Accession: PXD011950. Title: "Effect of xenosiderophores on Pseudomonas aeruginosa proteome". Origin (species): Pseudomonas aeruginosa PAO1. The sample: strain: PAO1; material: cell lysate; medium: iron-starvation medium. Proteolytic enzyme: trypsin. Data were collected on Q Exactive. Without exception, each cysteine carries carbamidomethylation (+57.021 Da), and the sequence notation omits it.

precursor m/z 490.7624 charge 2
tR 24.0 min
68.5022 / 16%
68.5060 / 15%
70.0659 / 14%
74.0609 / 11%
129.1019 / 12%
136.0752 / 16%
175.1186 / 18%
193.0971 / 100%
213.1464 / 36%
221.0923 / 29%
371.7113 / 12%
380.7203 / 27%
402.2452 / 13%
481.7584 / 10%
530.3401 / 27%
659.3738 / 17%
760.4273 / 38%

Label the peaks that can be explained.
y1+ +R (175.1186); y3+ +QV (402.2452); y4+ +K (530.3401); y5+ +E (659.3738); y6+ +T (760.4273); y6++ (380.7203); b2+ +GY (221.0923); y6-H2O++ (371.7113); a2+ (193.0971); precursor-H2O++ (481.7584); immonium T (74.0609); immonium Y (136.0752)

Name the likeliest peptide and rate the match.
GYTEKQVR
P(correct): 99%